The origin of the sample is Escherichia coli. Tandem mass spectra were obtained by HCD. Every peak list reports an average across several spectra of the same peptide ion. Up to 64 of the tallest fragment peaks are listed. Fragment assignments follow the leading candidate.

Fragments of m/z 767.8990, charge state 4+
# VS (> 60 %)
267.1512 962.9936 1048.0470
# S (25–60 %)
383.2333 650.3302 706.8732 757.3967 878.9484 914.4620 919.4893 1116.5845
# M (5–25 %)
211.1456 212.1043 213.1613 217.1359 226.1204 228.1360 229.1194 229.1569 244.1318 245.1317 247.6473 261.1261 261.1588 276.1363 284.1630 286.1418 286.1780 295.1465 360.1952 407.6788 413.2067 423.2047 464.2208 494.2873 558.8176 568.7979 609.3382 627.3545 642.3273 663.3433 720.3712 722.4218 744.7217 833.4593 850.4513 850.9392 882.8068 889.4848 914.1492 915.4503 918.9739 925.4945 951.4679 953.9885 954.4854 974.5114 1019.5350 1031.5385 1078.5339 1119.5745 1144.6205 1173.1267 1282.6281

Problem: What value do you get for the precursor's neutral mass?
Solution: Subtract 1.00728 from the m/z and multiply the result by 4: 3067.567 Da.

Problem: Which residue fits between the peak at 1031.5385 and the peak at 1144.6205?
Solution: The two peaks differ by 113.0820; this matches leucine or isoleucine (L/I), residue mass 113.0841.

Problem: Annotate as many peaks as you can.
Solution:
- y3, 494.2873
- y3²⁺, 247.6473
- y10²⁺, 568.7979
- y11²⁺, 650.3302
- y12²⁺, 706.8732
- y13²⁺, 757.3967
- y15²⁺, 878.9484
- y16²⁺, 914.4620
- y17²⁺, 962.9936
- y17³⁺, 642.3273
- y18²⁺, 1019.5350
- y19²⁺, 1048.0470
- y20²⁺, 1116.5845
- y20³⁺, 744.7217
- y21²⁺, 1173.1267
- y24³⁺, 882.8068
- y25³⁺, 925.4945
- b2, 295.1465
- b3, 423.2047
- b8, 974.5114
- b9, 1031.5385
- b10, 1144.6205
- y11-NH3, 1282.6281
- y17-H2O²⁺, 953.9885
- y17-NH3²⁺, 954.4854
- a2, 267.1512
- LP internal, 211.1456
- PAG internal, 226.1204
- FQ internal, 276.1363
- FQST internal, 464.2208

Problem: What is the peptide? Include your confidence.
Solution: FFQSTLLHGLPAGWTIYGGTQLADRYR (very strong)

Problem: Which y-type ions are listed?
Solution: y3, y10, y11, y12, y13, y15, y16, y17, y18, y19, y20, y21, y24 and y25.

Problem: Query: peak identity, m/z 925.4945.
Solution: m/z 925.4945: y25³⁺, the last 25 residues (QSTLLHGLPAGWTIYGGTQLADRYR), charge 3+.